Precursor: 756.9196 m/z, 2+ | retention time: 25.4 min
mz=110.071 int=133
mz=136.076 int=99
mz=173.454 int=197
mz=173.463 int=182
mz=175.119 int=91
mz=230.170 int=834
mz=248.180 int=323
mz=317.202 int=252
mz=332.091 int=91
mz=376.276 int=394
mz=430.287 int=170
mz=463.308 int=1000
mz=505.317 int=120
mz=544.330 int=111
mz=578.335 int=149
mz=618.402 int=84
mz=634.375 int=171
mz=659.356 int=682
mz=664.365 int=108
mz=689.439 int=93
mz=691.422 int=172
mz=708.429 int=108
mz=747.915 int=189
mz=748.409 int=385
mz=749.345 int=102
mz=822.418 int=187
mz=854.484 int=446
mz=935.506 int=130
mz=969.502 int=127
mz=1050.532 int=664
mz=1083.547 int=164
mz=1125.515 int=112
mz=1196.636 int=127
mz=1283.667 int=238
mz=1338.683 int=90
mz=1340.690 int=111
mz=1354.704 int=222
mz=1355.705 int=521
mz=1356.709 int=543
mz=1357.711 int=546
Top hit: [+229.1629]-SLNDYLDSK[+229.1629]
Match confidence: 0.99
Modifications: a TMT 6/10/11-plex tag on the N-terminus and a TMT 6/10/11-plex tag on K9
Calculated mass: 1511.8237 Da
Matched intensity: 60%
Bonds covered: 8 of 8
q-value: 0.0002
From protein: Dynein axonemal heavy chain 10 (DNAH10, Q8IVF4)
Protein's organism: Homo sapiens
Precursor neutral mass: 1511.825 Da
Residues whose order the peaks leave open: none
Assignments:
mz=110.071 int=133 "n/a"
mz=136.076 int=99 "Imm-Y"
mz=173.454 int=197 "n/a"
mz=173.463 int=182 "n/a"
mz=175.119 int=91 "n/a"
mz=230.170 int=834 "intact tag"
mz=248.180 int=323 "n/a"
mz=317.202 int=252 "b1"
mz=332.091 int=91 "n/a"
mz=376.276 int=394 "y1"
mz=430.287 int=170 "b2"
mz=463.308 int=1000 "y2"
mz=505.317 int=120 "n/a"
mz=544.330 int=111 "b3"
mz=578.335 int=149 "y3"
mz=618.402 int=84 "n/a"
mz=634.375 int=171 "n/a"
mz=659.356 int=682 "b4"
mz=664.365 int=108 "n/a"
mz=689.439 int=93 "n/a"
mz=691.422 int=172 "y4"
mz=708.429 int=108 "n/a"
mz=747.915 int=189 "p-H2O++"
mz=748.409 int=385 "p-NH3++"
mz=749.345 int=102 "n/a"
mz=822.418 int=187 "b5"
mz=854.484 int=446 "y5"
mz=935.506 int=130 "b6"
mz=969.502 int=127 "y6"
mz=1050.532 int=664 "b7"
mz=1083.547 int=164 "y7"
mz=1125.515 int=112 "n/a"
mz=1196.636 int=127 "y8"
mz=1283.667 int=238 "n/a"
mz=1338.683 int=90 "n/a"
mz=1340.690 int=111 "n/a"
mz=1354.704 int=222 "n/a"
mz=1355.705 int=521 "n/a"
mz=1356.709 int=543 "n/a"
mz=1357.711 int=546 "n/a"

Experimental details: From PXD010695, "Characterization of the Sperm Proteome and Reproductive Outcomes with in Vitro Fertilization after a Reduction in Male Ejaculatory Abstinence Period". Sample: Homo sapiens. Protein digestion was performed with trypsin. Acquisition: HCD on Orbitrap Fusion.